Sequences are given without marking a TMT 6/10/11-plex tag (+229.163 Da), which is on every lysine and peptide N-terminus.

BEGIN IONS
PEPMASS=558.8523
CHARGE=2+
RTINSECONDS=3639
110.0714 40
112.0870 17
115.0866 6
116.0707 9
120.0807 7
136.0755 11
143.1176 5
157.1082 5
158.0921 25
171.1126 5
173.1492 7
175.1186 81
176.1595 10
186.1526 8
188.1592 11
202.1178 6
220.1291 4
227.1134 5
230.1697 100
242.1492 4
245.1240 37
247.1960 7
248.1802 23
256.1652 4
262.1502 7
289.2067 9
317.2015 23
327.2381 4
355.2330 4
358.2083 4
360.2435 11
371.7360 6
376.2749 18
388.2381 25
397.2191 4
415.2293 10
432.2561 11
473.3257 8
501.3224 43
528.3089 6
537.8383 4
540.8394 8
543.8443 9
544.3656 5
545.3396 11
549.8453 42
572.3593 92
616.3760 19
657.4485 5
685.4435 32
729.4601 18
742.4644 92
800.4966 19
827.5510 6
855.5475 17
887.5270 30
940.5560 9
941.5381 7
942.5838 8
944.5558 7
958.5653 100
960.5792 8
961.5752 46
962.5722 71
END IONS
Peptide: SALAIGISR (0.99)
Mods: only the fixed ones
Precursor mass error: +3.1 ppm
Matched intensity: 63%
From protein: RuvB-like helicase (D6Q1N1)
Taxon: Plasmodium falciparum
Precursor neutral mass: 1115.690 Da
Annotation: y1 at 175.1186 | y2 at 262.1502 | y4 at 432.2561 | y5 at 545.3396 | y6 at 616.3760 | y7 at 729.4601 | y8 at 800.4966 | b1 at 317.2015 | b2 at 388.2381 | b3 at 501.3224 | b4 at 572.3593 | b5 at 685.4435 | b6 at 742.4644 | b7 at 855.5475 | b8 at 942.5838 | y1-H2O at 157.1082 | y1-NH3 at 158.0921 | y2-NH3 at 245.1240 | y3-NH3 at 358.2083 | y4-NH3 at 415.2293 | y5-NH3 at 528.3089 | a1 at 289.2067 | a2 at 360.2435 | a3 at 473.3257 | a4 at 544.3656 | a5 at 657.4485 | a7 at 827.5510 | precursor-H2O²⁺ at 549.8453 | IG-CO internal at 143.1176 | IG internal at 171.1126 | AIG internal at 242.1492 | ALA internal at 256.1652 | LAIG internal at 355.2330 | immonium R-NH3 at 112.0870 | cleaved tag at 230.1697

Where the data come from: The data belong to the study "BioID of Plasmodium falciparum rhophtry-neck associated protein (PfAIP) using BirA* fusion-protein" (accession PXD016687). The sample derives from Plasmodium falciparum. Conditions of this sample: material: schizont-infected erythrocytes; genotype: PfAIP-2xFKBP-GFP with mCherry-FRB-BirA* ligase; extract: streptavidin enrichment of biotinylated proteins; method: TMT labelling, nanoLC-MS/MS Q Exactive Plus, positive DDA; mixed samples: rapalog-treated and untreated. Digest: trypsin.